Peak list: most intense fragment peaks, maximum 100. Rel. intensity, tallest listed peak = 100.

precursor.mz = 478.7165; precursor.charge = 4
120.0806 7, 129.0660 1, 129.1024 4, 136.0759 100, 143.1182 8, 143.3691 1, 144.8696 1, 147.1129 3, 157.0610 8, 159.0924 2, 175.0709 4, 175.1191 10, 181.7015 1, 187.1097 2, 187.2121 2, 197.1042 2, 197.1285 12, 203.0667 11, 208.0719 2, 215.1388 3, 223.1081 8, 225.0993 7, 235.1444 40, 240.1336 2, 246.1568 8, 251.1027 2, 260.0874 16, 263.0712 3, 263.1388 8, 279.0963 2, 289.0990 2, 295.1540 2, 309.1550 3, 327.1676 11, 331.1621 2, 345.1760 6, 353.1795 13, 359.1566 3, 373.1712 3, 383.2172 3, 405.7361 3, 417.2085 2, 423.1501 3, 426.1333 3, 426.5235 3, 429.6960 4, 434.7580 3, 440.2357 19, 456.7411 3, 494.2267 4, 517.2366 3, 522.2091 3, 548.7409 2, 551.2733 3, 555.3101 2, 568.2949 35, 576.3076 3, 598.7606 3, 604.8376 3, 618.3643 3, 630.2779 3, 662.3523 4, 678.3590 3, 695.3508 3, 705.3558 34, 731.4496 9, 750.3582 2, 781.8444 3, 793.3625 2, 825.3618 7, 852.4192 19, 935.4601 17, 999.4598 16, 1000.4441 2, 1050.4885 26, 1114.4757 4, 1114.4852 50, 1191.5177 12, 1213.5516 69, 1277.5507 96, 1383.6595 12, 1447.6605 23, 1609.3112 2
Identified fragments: 175.1191 y1 +R; 246.1568 y2 +A; 383.2172 y3 +H; 440.2357 y4 +G; 568.2949 y5 +Q; 705.3558 y6 +H; 353.1795 y6++; 852.4192 y7 +F; 999.4598 y8 +M[+15.9949]; 1114.4852 y9 +D; 1277.5507 y10 +Y; 426.5235 y10+++; 1447.6605 y12 +GI; 781.8444 y13++ +D; 825.3618 y14++ +S; 263.1388 b2 +VY; 551.2733 y5-NH3; 935.4601 y8-CH4SO; 1050.4885 y9-CH4SO; 548.7409 y9-H2O++; 1213.5516 y10-CH4SO; 630.2779 y10-H2O++; 1383.6595 y12-CH4SO; 793.3625 y14-CH4SO++; 235.1444 a2; 175.0709 internal-SD-CO; 203.0667 internal-SD; 223.1081 internal-YS-CO; 251.1027 internal-YS; 260.0874 internal-SDG; 263.0712 internal-DM[+15.9949]; 279.0963 internal-YD; 373.1712 internal-SDGI; 423.1501 internal-YSDG; 426.1333 internal-YDM[+15.9949]; 120.0806 Imm-F; 136.0759 Imm-Y
Proposed peptides:
1. VYSDGIYDM[+15.9949]FHQGHAR (99%)
Calculated mass: 1910.8370 Da; Share of listed intensity explained: 80%; Bond coverage: 13 of 15; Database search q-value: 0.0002; Precursor neutral mass: 1910.837 Da; Order not fixed by the main ion series: V1-Y2, G5-I6

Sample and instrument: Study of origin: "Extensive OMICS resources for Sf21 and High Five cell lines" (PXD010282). Organisms in this study: Spodoptera frugiperda and Trichoplusia ni. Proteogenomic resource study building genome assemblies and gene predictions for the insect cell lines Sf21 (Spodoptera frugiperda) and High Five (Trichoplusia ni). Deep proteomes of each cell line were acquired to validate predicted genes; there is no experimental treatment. Recorded for this sample: strain: High Five; material: cells; extract: tryptic peptides, high pH reversed-phase prefractionated; method: MaxQuant Andromeda peak list, HCD FTMS. Cleaved with trypsin. Multiply charged fragments may be listed at their singly charged m/z, since the data were charge-deconvoluted.